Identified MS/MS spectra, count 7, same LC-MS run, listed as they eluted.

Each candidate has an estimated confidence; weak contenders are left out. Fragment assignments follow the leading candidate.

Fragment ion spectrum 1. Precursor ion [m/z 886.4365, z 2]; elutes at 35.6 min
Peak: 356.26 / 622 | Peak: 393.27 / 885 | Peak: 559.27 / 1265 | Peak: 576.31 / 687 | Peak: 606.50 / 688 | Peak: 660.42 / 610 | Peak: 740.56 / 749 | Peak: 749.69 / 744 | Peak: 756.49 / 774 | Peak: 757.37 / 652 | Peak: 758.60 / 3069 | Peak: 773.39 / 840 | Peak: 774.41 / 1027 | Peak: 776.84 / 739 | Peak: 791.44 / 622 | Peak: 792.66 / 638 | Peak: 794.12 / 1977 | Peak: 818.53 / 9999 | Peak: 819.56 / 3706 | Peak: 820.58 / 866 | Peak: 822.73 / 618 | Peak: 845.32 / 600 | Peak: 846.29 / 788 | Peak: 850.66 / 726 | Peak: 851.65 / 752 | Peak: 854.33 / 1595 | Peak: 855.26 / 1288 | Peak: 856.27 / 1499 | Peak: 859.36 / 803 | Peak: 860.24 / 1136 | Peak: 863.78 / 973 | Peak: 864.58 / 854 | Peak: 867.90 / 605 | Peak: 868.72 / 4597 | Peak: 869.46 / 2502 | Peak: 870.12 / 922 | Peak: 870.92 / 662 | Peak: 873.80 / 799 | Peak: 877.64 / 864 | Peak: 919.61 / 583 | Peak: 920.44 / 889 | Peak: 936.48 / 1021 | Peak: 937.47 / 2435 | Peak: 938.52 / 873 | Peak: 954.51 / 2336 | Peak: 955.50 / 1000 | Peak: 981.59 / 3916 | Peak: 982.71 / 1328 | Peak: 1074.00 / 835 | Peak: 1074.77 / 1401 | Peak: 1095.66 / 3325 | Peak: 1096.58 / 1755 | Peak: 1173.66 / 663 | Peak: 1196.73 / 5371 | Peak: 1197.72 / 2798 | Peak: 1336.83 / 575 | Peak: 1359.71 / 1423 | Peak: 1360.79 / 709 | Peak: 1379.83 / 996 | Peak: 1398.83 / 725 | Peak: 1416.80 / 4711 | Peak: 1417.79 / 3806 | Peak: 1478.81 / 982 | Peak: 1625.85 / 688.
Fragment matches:
mz,ion
393.27,y(3)
606.50,y(5)
818.53,y(7)
981.59,y(8)
1095.66,y(9)
1196.73,y(10)
1359.71,y(11)
1416.80,y(12)
758.60,y(13)^2
794.12,y(14)^2
356.26,b(4)
576.31,b(6)
791.44,b(8)
954.51,b(9)
1379.83,b(13)
1478.81,b(14)
1625.85,b(15)
1398.83,y(12)-H2O
559.27,b(6)-NH3
660.42,b(7)-NH3
773.39,b(8)-H2O
774.41,b(8)-NH3
936.48,b(9)-H2O
937.47,b(9)-NH3
877.64,p-H2O^2
819.56,y(7) 13C
938.52,b(9)-NH3 13C
955.50,b(9) 13C
982.71,y(8) 13C
1096.58,y(9) 13C
1197.72,y(10) 13C
1360.79,y(11) 13C
1417.79,y(12) 13C
Leading candidate: ANAVGYTNYPDNVVFK (confident)
Protein match: Pyruvate carboxylase, mitochondrial (PC, P11498)

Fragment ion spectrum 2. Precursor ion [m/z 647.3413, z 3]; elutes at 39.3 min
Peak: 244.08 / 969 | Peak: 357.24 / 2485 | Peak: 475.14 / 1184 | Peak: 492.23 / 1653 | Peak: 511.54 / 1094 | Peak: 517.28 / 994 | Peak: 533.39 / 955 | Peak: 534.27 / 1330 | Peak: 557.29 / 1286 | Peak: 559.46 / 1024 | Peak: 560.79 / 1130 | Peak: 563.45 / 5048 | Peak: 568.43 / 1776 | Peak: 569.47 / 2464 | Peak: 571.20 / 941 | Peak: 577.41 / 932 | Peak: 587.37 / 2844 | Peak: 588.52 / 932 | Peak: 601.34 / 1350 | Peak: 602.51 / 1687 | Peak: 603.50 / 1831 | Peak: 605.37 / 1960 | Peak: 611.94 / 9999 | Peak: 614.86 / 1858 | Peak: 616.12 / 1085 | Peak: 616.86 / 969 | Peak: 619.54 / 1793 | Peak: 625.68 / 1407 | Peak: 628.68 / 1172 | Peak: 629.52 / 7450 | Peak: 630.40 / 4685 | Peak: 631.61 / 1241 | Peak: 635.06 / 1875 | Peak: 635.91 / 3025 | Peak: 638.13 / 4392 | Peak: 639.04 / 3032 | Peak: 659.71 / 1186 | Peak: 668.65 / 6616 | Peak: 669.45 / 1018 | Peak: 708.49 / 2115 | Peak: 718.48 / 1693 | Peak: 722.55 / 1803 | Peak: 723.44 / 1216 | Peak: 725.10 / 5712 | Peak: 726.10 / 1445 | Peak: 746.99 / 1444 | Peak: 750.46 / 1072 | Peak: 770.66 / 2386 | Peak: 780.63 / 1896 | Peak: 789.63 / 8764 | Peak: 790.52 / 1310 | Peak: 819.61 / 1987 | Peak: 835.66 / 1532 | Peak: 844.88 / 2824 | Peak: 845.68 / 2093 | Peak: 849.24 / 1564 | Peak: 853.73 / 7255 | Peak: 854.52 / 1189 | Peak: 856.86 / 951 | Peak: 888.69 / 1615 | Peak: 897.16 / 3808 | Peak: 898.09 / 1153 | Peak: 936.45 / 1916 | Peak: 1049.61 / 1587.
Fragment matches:
mz,ion
357.24,y(3)
722.55,y(6)
835.66,y(7)
511.54,y(9)^2
568.43,y(10)^2
611.94,y(11)^2
668.65,y(12)^2
725.10,y(13)^2
789.63,y(14)^2
853.73,y(15)^2
897.16,y(16)^2
492.23,b(4)
605.37,b(5)
718.48,b(6)
475.14,b(4)-NH3
587.37,b(5)-H2O
588.52,b(5)-H2O 13C
Leading candidate: FSQELLSNGELN[Deamidated]HLPLK (probable) / FSQELLSN[Deamidated]GELNHLPLK (unlikely)
Too few site-determining ions to place the modification firmly.
Protein match: Nucleolar transcription factor 1 (UBTF, P17480)

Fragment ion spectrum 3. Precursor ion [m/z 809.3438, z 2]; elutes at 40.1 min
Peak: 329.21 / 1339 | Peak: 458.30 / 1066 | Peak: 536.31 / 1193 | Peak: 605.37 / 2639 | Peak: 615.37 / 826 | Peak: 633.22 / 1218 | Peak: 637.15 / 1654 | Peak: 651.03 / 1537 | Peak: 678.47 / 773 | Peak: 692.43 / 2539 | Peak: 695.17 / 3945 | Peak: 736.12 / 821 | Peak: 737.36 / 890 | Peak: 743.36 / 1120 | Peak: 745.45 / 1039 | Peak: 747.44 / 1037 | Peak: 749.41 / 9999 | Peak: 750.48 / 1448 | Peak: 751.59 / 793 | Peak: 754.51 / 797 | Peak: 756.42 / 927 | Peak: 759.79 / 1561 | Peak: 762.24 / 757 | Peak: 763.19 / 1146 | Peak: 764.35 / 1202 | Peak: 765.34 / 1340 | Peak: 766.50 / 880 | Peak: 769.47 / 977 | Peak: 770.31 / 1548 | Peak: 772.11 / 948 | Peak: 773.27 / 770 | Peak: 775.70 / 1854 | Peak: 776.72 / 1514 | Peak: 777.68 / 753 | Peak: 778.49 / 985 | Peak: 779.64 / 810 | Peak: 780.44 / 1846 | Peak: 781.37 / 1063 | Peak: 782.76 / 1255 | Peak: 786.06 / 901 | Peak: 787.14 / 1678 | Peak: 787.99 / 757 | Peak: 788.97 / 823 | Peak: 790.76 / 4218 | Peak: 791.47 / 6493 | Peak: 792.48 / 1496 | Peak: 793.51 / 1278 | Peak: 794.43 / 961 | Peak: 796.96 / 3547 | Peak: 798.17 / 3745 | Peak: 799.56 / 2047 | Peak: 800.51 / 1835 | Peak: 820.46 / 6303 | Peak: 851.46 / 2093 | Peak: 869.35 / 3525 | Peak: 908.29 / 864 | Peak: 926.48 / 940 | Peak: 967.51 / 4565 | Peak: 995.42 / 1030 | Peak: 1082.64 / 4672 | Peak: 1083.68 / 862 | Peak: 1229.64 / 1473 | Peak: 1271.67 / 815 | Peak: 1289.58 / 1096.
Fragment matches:
mz,ion
329.21,y(3)
458.30,y(4)
605.37,y(5)
692.43,y(6)
749.41,y(7)
820.46,y(8)
967.51,y(9)
1082.64,y(10)
1229.64,y(11)
615.37,y(11)^2
536.31,b(5)
869.35,b(8)
926.48,b(9)
1289.58,b(12)
633.22,b(6)-H2O
851.46,b(8)-H2O
995.42,b(10)-H2O
770.31,a(7)
750.48,y(7) 13C
1083.68,y(10) 13C
Leading candidate: GTDDFDFAGSFQ[Deamidated]GPR (confident)
Protein match: CCAAT/enhancer-binding protein zeta (CEBPZ, Q03701)

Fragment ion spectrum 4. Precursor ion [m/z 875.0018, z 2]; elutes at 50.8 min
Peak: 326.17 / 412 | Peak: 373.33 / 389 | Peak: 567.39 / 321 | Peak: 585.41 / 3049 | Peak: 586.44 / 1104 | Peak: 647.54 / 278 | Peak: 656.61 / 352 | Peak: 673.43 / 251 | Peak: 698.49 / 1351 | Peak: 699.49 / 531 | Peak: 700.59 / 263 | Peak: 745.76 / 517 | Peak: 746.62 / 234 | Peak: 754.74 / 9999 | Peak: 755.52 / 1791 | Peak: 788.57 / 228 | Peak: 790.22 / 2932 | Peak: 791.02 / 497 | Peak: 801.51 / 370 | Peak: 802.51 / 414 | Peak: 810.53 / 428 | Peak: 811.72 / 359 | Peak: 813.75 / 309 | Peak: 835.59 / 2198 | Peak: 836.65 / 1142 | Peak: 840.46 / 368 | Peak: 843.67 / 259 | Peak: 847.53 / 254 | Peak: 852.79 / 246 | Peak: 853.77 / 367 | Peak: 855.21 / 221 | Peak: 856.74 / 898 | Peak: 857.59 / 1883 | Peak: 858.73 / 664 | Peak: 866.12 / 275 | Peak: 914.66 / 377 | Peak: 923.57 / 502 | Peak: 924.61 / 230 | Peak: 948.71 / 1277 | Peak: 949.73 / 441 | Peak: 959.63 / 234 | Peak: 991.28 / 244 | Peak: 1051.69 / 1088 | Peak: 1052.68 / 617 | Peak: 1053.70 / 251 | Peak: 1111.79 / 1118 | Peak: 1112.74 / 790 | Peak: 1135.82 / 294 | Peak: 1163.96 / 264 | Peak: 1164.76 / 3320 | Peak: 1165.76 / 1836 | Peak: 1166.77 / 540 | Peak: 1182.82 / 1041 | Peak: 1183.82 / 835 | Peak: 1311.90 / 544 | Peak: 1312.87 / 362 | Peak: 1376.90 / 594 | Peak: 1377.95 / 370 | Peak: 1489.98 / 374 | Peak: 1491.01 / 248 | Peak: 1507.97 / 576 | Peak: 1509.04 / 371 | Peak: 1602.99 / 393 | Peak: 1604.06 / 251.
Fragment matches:
mz,ion
373.33,y(3)
585.41,y(5)
698.49,y(6)
835.59,y(7)
948.71,y(8)
1111.79,y(9)
1182.82,y(10)
1311.90,y(11)
656.61,y(11)^2
1507.97,y(13)
754.74,y(13)^2
790.22,y(14)^2
567.39,b(6)
801.51,b(8)
914.66,b(9)
1051.69,b(10)
1164.76,b(11)
1376.90,b(13)
1602.99,b(15)
866.12,p-H2O^2
586.44,y(5) 13C
699.49,y(6) 13C
836.65,y(7) 13C
949.73,y(8) 13C
1052.68,b(10) 13C
1112.74,y(9) 13C
1183.82,y(10) 13C
1312.87,y(11) 13C
1377.95,b(13) 13C
1509.04,y(13) 13C
1604.06,b(15) 13C
Leading candidate: GLAPVQ[Deamidated]AYLHIPDIIK (probable)
Protein match: Pyruvate carboxylase, mitochondrial (PC, P11498)

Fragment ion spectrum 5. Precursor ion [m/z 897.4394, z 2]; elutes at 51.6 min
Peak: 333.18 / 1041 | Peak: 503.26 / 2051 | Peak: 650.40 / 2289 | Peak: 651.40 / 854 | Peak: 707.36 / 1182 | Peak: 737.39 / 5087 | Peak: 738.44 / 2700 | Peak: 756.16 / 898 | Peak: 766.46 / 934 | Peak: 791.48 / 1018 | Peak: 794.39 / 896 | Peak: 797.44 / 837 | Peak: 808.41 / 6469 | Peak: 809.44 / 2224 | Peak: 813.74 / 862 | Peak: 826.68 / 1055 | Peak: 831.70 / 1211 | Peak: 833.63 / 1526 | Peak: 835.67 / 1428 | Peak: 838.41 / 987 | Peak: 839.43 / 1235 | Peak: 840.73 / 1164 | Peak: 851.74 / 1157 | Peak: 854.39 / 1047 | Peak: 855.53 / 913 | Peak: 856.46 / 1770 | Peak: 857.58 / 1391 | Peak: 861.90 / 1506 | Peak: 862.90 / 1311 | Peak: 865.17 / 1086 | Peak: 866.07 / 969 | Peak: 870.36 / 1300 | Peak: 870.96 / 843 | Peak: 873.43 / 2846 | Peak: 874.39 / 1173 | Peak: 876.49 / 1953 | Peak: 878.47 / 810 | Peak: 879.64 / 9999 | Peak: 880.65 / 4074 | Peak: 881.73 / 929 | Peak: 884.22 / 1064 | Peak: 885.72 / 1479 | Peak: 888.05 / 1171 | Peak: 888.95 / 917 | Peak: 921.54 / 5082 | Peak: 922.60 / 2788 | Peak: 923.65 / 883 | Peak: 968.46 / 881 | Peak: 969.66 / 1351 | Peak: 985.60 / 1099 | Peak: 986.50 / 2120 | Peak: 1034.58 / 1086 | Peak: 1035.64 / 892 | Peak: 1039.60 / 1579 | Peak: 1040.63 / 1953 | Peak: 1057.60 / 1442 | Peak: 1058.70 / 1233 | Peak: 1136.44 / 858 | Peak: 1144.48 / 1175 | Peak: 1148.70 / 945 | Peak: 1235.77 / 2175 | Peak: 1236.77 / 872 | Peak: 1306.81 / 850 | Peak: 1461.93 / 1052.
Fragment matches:
mz,ion
333.18,y(3)
503.26,y(5)
650.40,y(6)
737.39,y(7)
808.41,y(8)
921.54,y(9)
1034.58,y(10)
1148.70,y(11)
1235.77,y(12)
1306.81,y(13)
873.43,b(9)
986.50,b(10)
1057.60,b(11)
1144.48,b(12)
791.48,y(8)-NH3
856.46,b(9)-NH3
968.46,b(10)-H2O
1039.60,b(11)-H2O
651.40,y(6) 13C
738.44,y(7) 13C
809.44,y(8) 13C
874.39,b(9) 13C
922.60,y(9) 13C
1035.64,y(10) 13C
1058.70,b(11) 13C
1236.77,y(12) 13C
Leading candidate: GDADQ[Deamidated]ASNILASFGLSAR (probable)
Protein match: Matrin-3 (MATR3, P43243)

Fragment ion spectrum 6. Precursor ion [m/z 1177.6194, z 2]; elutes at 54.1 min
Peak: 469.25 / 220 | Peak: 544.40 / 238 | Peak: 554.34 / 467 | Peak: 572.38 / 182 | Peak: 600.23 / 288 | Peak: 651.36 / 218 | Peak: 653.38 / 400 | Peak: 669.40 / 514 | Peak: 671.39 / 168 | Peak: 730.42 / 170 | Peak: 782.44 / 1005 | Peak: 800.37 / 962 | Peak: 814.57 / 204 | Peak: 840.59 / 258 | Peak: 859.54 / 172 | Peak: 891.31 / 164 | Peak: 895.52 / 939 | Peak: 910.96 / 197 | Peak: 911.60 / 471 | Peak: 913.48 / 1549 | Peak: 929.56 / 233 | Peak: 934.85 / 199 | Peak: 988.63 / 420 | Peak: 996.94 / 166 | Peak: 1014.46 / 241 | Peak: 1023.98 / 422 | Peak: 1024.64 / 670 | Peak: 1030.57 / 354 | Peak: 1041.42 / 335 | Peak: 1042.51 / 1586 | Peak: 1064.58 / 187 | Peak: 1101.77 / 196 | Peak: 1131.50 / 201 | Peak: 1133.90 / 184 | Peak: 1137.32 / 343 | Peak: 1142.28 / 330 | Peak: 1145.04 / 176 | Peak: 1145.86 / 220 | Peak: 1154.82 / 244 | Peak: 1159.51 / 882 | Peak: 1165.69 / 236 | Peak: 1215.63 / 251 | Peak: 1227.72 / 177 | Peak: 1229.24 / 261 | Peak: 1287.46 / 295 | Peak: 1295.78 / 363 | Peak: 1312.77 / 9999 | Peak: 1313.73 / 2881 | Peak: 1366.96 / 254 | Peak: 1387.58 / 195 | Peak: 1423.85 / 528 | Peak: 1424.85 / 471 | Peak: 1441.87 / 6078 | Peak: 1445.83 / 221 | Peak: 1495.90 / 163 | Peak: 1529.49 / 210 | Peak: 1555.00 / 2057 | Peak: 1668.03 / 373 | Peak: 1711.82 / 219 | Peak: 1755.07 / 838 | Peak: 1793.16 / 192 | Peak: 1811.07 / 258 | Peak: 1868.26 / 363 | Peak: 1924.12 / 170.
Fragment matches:
mz,ion
544.40,y(5)
859.54,y(8)
988.63,y(9)
1215.63,y(11)
1312.77,y(12)
1441.87,y(13)
1555.00,y(14)
1668.03,y(15)
1755.07,y(16)
1868.26,y(17)
600.23,b(5)
800.37,b(7)
913.48,b(8)
1042.51,b(9)
1366.96,b(12)
1495.90,b(13)
1711.82,b(15)
1811.07,b(16)
1924.12,b(17)
1295.78,y(12)-NH3
1423.85,y(13)-H2O
469.25,b(4)-H2O
669.40,b(6)-H2O
782.44,b(7)-H2O
895.52,b(8)-H2O
1024.64,b(9)-H2O
1313.73,y(12) 13C
Leading candidate: EVEEISLLQ[Deamidated]PQVEESVLNLGK (probable) / EVEEISLLQPQ[Deamidated]VEESVLNLGK (unlikely)
Too few site-determining ions to place the modification firmly.
Protein match: Nucleolar protein 56 (NOP56, O00567)

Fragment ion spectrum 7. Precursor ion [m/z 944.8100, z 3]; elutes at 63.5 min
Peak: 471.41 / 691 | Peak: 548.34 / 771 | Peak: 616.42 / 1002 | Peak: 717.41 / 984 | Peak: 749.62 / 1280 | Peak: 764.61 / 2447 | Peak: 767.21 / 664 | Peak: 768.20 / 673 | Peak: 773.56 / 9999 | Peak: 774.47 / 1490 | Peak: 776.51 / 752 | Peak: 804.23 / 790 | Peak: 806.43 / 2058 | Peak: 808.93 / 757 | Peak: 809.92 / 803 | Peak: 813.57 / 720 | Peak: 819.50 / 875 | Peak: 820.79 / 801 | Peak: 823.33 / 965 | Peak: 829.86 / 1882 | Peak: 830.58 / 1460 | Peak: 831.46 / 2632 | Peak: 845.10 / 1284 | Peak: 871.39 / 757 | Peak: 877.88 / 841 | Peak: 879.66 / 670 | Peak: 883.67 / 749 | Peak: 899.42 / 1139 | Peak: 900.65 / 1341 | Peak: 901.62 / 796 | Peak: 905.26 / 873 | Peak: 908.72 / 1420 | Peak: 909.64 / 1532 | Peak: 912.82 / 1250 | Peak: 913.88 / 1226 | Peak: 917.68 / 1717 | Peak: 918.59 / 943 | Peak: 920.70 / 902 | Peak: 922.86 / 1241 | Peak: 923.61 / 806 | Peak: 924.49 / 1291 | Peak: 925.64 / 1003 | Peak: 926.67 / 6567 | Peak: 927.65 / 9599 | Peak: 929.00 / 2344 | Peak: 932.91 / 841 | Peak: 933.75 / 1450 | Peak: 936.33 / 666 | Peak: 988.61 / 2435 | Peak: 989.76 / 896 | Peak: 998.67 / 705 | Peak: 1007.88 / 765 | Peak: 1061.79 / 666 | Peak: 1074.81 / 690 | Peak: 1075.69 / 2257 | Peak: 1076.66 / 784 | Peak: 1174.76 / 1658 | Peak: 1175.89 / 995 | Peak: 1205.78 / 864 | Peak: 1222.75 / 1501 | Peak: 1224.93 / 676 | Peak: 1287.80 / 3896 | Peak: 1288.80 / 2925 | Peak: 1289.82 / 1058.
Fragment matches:
mz,ion
548.34,y(4)
988.61,y(8)
1075.69,y(9)
1222.75,y(10)
773.56,y(13)^2
1007.88,y(17)^2
819.50,b(8)
933.75,b(9)
1061.79,b(10)
1174.76,b(11)
1287.80,b(12)
749.62,b(14)^2
806.43,b(15)^2
879.66,b(16)^2
998.67,y(17)-H2O^2
989.76,y(8) 13C
1076.66,y(9) 13C
1175.89,b(11) 13C
1288.80,b(12) 13C
Leading candidate: EFGAGPLFNQILPLLM[Oxidation]SPTLEDQ[Deamidated]ER (probable)
Protein match: Splicing factor 3B subunit 1 (SF3B1, O75533)

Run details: The sample was prepared from Homo sapiens. Sample conditions: strain: HEK293T; material: cells; treatment: bait: MALAT1-targeting guide RNA; method: CARPID proximity labelling, LC-MS/MS. Enzyme: trypsin. Expect fragment mass errors of up to 0.5 m/z.